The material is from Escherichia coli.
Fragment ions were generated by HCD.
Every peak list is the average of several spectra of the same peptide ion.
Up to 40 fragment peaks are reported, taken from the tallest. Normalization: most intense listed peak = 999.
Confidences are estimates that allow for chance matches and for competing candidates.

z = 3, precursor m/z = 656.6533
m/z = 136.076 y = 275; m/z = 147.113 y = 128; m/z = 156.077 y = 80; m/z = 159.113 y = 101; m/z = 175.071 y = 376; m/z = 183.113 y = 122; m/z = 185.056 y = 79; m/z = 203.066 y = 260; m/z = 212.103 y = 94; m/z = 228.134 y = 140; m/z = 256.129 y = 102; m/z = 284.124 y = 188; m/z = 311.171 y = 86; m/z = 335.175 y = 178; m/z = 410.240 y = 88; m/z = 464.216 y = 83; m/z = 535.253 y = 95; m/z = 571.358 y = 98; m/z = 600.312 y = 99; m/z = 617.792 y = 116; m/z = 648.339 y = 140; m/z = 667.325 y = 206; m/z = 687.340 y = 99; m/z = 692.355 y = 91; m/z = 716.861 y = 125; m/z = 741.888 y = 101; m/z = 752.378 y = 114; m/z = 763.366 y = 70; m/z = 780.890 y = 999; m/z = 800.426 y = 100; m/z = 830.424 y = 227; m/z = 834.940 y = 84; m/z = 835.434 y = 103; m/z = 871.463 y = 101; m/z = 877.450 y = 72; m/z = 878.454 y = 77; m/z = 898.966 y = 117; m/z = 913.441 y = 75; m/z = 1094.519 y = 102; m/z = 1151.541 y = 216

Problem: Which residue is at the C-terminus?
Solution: It is lysine (K).

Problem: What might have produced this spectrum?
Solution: {"DSVGA[Trimethyl]VVM[Oxidation]GPYADLAEGMK": "near certain"}

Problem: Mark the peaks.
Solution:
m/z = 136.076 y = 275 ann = immonium Y; m/z = 147.113 y = 128 ann = y1; m/z = 156.077 y = 80 ann = n/a; m/z = 159.113 y = 101 ann = n/a; m/z = 175.071 y = 376 ann = a2; m/z = 183.113 y = 122 ann = n/a; m/z = 185.056 y = 79 ann = b2-H2O; m/z = 203.066 y = 260 ann = b2; m/z = 212.103 y = 94 ann = n/a; m/z = 228.134 y = 140 ann = n/a; m/z = 256.129 y = 102 ann = n/a; m/z = 284.124 y = 188 ann = b3-H2O; m/z = 311.171 y = 86 ann = n/a; m/z = 335.175 y = 178 ann = y3; m/z = 410.240 y = 88 ann = n/a; m/z = 464.216 y = 83 ann = y4; m/z = 535.253 y = 95 ann = y5; m/z = 571.358 y = 98 ann = n/a; m/z = 600.312 y = 99 ann = n/a; m/z = 617.792 y = 116 ann = n/a; m/z = 648.339 y = 140 ann = y6; m/z = 667.325 y = 206 ann = n/a; m/z = 687.340 y = 99 ann = n/a; m/z = 692.355 y = 91 ann = n/a; m/z = 716.861 y = 125 ann = n/a; m/z = 741.888 y = 101 ann = n/a; m/z = 752.378 y = 114 ann = n/a; m/z = 763.366 y = 70 ann = y7; m/z = 780.890 y = 999 ann = n/a; m/z = 800.426 y = 100 ann = n/a; m/z = 830.424 y = 227 ann = n/a; m/z = 834.940 y = 84 ann = n/a; m/z = 835.434 y = 103 ann = n/a; m/z = 871.463 y = 101 ann = n/a; m/z = 877.450 y = 72 ann = n/a; m/z = 878.454 y = 77 ann = n/a; m/z = 898.966 y = 117 ann = n/a; m/z = 913.441 y = 75 ann = n/a; m/z = 1094.519 y = 102 ann = y10; m/z = 1151.541 y = 216 ann = y11

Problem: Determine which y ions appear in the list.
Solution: y1, y3, y4, y5, y6, y7, y10 and y11.

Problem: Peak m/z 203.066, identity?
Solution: Ion: b2. m/z: 203.066. Corresponds to the first 2 residues (DS), charge 1+.

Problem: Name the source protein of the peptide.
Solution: ATP synthase subunit alpha (atpA, P0ABB0), residues 69 to 87.

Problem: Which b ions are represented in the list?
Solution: b2.